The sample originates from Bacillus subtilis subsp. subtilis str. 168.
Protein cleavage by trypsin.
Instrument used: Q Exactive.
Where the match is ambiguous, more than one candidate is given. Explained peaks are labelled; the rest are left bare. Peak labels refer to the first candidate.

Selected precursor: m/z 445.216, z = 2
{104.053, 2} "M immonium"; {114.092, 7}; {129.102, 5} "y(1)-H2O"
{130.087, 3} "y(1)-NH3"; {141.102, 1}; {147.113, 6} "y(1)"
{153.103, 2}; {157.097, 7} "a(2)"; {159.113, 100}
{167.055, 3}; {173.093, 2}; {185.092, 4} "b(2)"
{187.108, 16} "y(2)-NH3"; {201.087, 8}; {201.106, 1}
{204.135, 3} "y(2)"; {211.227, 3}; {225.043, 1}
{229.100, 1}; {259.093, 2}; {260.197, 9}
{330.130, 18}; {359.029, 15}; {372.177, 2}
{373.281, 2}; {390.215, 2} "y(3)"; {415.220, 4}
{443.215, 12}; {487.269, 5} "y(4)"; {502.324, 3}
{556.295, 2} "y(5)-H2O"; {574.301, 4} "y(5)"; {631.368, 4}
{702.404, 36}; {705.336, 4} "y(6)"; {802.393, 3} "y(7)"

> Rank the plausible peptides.
SPMSPWGK
Estimated confidence: 0.99

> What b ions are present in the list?
b2.

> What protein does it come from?
Large ribosomal subunit protein uL2 (rplB, P42919), residues 245 to 252.